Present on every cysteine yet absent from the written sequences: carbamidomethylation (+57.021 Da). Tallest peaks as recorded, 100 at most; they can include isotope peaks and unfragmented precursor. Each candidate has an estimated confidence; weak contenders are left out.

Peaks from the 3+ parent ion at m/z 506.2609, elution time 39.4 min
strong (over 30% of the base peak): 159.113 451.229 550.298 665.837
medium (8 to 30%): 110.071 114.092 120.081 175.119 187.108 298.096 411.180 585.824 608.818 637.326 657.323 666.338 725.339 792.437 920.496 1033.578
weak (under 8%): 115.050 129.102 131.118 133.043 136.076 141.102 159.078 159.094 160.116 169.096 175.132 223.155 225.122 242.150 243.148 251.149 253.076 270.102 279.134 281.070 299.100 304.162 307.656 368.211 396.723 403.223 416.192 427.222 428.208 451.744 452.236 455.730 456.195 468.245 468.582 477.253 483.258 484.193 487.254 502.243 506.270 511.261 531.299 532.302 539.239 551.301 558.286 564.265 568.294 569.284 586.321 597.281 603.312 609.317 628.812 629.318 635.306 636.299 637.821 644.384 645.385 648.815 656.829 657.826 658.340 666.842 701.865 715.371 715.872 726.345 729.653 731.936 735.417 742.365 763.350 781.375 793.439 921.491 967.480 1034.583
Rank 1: SVCHLQK(gg)VFER
P(correct): 99%
Bond coverage: 10 of 10
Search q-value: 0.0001
Protein match: Annexin A2 (Anxa2, P07356)
Protein's organism: Mus musculus
Observed mass: 1515.761 Da
Order not shown by the fragments: none
Peak labels: immonium H at 110.071, immonium F at 120.081, immonium C(cam) at 133.043, a2 at 159.113, a2 13C at 160.116, b2-H2O at 169.096, y1 at 175.119, b2 at 187.108, HL-CO internal at 223.155, LQ internal at 242.150, HL internal at 251.149, CH-CO internal at 270.102, CH internal at 298.096, CH internal 13C at 299.100, y2 at 304.162, y5^2+ at 396.723, CHL internal at 411.180, y3 at 451.229, y6-H2O^2+ at 451.744, y3 13C at 452.236, y10^3+ at 477.253, b4 at 484.193, CHLQ internal at 539.239, y4 at 550.298, y4 13C at 551.301, a5 at 569.284, y8^2+ at 585.824, y8^2+ 13C at 586.321, b5 at 597.281, y9-H2O^2+ at 656.829, y9-NH3^2+ at 657.323, y9-NH3^2+ 13C at 657.826, y9^2+ at 665.837, y9^2+ 13C at 666.338, y9^2+ 13C2 at 666.842, y10^2+ at 715.371, y10^2+ 13C at 715.872, b6 at 725.339, b6 13C at 726.345, y5 at 792.437, y5 13C at 793.439, y6 at 920.496, b7 at 967.480, y7 at 1033.578, y7 13C at 1034.583

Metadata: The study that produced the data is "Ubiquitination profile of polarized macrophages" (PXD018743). The biological source of the sample is Mus musculus. Proteins were digested with trypsin. MS2 spectra: HCD, acquired on Q Exactive.